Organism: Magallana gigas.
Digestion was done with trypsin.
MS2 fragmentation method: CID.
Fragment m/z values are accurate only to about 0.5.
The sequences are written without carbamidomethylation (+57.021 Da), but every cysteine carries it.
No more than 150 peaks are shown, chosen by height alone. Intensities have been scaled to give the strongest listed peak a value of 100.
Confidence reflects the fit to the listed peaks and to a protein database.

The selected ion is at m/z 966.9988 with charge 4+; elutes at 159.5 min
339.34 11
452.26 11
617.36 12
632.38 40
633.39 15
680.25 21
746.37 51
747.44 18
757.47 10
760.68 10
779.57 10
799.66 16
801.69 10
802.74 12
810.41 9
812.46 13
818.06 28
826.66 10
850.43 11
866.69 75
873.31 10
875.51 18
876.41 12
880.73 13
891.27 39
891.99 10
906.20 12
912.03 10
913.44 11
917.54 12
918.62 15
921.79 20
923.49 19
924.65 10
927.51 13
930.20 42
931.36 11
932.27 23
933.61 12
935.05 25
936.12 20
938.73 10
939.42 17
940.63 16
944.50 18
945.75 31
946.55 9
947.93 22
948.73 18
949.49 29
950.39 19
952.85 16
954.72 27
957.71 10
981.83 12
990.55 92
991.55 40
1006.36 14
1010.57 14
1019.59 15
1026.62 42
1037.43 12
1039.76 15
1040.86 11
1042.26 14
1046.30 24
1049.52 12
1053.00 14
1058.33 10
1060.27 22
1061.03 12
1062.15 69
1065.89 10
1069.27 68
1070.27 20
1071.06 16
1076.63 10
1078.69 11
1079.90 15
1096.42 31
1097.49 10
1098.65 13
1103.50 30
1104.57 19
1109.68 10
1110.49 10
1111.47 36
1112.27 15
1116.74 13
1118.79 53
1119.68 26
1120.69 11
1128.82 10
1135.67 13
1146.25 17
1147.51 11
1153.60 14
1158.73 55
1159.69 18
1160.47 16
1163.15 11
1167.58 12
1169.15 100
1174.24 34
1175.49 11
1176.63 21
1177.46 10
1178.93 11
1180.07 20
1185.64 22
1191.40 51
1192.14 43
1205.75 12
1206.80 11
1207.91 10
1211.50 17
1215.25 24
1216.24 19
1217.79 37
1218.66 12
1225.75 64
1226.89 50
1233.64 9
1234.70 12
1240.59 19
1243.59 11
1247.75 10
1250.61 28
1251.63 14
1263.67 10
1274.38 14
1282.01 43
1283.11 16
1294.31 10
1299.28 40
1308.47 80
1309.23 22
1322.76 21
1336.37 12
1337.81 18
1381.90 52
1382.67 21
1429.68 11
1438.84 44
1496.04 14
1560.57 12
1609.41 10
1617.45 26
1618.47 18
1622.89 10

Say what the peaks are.
y8 = 990.55 | b23^2+ = 1308.47 | b19^2+ = 1069.27 | b20^2+ = 1118.79 | b24^2+ = 1381.90 | y6 = 746.37 | y8 13C = 991.55 | y5 = 632.38 | b23-H2O^2+ = 1299.28 | b15^2+ = 891.27 | b22-H2O^2+ or y31^3+ = 1217.79 | y9 = 1103.50 | y10 = 1250.61 | b28^2+ = 1617.45 | y9 13C = 1104.57 | y6 13C = 747.44 | y7 = 875.51 | y5 13C = 633.39 | b18^2+ = 1019.59 | y10 13C = 1251.63 | b26^2+ = 1496.04 | y19^2+ = 1116.74 | b27^2+ = 1560.57 | y7 13C = 876.41 | b8 = 913.44

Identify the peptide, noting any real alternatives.
TNIPFLLNVLQHDQFLSGVVDTYFIDENPQLFK, high, 98%

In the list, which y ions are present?
y5, y6, y7, y8, y9, y10 and y19.

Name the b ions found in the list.
b8, b15, b18, b19, b20, b23, b24, b26, b27 and b28.